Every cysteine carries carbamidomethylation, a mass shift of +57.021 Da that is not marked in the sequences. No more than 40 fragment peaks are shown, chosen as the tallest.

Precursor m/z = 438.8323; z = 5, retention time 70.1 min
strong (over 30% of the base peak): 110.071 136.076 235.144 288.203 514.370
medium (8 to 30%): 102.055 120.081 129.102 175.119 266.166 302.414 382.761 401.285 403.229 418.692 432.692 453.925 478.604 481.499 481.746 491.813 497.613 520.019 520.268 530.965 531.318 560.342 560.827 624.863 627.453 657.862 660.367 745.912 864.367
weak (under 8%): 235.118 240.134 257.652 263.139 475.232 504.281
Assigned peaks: 102.055 -> E immonium; 110.071 -> H immonium; 120.081 -> F immonium; 175.119 -> y1; 257.652 -> y4-NH3(2+); 266.166 -> y4(2+); 288.203 -> y2; 403.229 -> y3; 504.281 -> y8(2+); 560.827 -> y9(2+); 657.862 -> y11(2+); 660.367 -> y5
Proposed peptides:
1. LGPHAGDVEGHLSFLEKDLR, probability 0.90
Modifications: none | Formula: C97H152N28O30 | Monoisotopic mass: 2189.1229 Da | Matched intensity: 25% | Backbone bonds with an ion: 8 of 19 | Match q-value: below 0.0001 | Source protein: Apolipoprotein A-IV (APOA4, P06727) | Residues: 329-348 | Measured neutral mass: 2189.125 Da

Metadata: Organism of origin: Homo sapiens. Digestion protease: trypsin. Precursors were fragmented using HCD; instrument: Q Exactive HF-X.